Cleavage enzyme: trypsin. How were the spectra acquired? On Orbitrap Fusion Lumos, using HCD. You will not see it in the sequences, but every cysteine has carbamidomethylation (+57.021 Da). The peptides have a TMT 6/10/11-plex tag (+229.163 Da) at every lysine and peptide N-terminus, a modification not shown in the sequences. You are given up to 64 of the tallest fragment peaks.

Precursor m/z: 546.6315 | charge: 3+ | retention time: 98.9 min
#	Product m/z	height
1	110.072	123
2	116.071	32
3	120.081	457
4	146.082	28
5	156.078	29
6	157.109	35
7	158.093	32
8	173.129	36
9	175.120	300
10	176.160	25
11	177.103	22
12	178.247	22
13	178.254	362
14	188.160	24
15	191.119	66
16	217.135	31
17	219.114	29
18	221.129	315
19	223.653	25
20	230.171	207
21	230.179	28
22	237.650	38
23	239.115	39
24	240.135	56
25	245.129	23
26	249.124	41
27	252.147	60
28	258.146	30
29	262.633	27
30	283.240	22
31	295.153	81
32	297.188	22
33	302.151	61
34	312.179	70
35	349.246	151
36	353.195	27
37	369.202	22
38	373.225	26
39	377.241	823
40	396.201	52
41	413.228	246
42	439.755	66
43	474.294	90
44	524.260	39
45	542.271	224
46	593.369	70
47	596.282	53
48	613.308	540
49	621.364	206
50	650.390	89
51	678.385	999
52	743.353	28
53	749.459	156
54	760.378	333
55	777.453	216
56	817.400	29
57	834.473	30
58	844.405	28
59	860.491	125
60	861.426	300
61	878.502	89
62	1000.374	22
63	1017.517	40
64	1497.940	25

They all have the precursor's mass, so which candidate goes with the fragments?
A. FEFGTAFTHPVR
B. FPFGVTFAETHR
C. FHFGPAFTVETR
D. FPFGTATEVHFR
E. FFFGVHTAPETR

Answer: B
Matched b and y ions per candidate: 2 for A, 14 for B, 2 for C, 6 for D and 2 for E.

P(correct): 99%
Explained peaks:
immonium H 110.07
immonium F 120.08
y1-H2O 157.11
y1-NH3 158.09
y1 175.12
FA-CO internal 191.12
PF-CO internal 217.14
FA internal 219.11
TF-CO internal 221.13
whole tag 230.17
TH internal 239.12
GVT-H2O internal 240.14
PF internal 245.13
TF internal 249.12
GVT internal 258.15
y4-H2O²⁺ 262.63
y2-NH3 295.15
PFG internal 302.15
y2 312.18
a1 349.25
b1 377.24
y3-NH3 396.20
y3 413.23
b2 474.29
y4-H2O 524.26
y4 542.27
a3 593.37
y5-NH3 596.28
y5 613.31
b3 621.36
a4 650.39
b4 678.39
y6-NH3 743.35
a5 749.46
y6 760.38
b5 777.45
y7-NH3 844.41
b6-H2O 860.49
y7 861.43
b6 878.50
y9 1017.52